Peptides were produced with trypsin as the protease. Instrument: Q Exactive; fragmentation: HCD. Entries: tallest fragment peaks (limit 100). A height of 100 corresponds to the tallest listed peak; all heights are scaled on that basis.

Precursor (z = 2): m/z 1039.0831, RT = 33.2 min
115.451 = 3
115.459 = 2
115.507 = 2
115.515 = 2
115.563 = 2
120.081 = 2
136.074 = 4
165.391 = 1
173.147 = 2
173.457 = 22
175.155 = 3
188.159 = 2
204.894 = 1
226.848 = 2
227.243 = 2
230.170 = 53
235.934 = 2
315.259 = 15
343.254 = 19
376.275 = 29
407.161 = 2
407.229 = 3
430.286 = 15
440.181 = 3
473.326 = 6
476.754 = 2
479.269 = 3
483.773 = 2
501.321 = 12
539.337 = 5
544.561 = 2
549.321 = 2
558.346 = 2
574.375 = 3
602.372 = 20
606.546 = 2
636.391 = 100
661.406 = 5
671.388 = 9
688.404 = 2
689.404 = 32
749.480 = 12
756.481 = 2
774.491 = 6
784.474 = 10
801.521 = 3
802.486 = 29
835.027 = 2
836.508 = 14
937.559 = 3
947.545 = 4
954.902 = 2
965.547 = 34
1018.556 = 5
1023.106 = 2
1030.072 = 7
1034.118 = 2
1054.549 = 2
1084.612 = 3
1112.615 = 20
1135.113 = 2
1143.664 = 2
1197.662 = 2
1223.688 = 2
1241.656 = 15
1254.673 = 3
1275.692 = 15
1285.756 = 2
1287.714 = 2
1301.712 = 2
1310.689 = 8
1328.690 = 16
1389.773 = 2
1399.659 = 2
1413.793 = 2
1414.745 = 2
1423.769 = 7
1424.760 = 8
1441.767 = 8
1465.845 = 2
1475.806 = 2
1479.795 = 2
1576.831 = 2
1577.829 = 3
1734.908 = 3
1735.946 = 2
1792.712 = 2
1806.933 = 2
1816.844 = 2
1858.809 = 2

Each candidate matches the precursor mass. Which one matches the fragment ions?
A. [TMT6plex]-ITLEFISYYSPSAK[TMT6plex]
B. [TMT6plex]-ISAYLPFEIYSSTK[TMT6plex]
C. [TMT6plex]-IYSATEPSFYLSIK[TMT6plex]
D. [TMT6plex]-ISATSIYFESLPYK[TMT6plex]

The peptide is [TMT6plex]-ISATSIYFESLPYK[TMT6plex] (D). Match counts for b and y ions: 3 for A, 7 for B, 4 for C and 20 for D.

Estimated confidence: 99%
Identified fragments: 636.391 y3 | 230.170 tag ion | 965.547 b7 | 689.404 b5 | 802.486 b6 | 376.275 y1 | 602.372 b4 | 1112.615 b8 | 343.254 b1 | 1328.690 b10 | 430.286 b2 | 315.259 a1 | 1241.656 b9 | 1275.692 y8 | 836.508 y5 | 749.480 y4 | 501.321 b3 | 784.474 b6-H2O | 671.388 b5-H2O | 1441.767 b11 | 1310.689 b10-H2O | 1030.072 parent-H2O(2+) | 1423.769 b11-H2O | 774.491 a6 | 473.326 a3 | 661.406 a5 | 539.337 y2 | 136.074 imm. Y | 947.545 b7-H2O | 1577.829 y11 iso1 | 937.559 a7 | 574.375 a4 | 1734.908 y13 | 440.181 YFE internal | 1475.806 y10 | 1576.831 y11 | 120.081 imm. F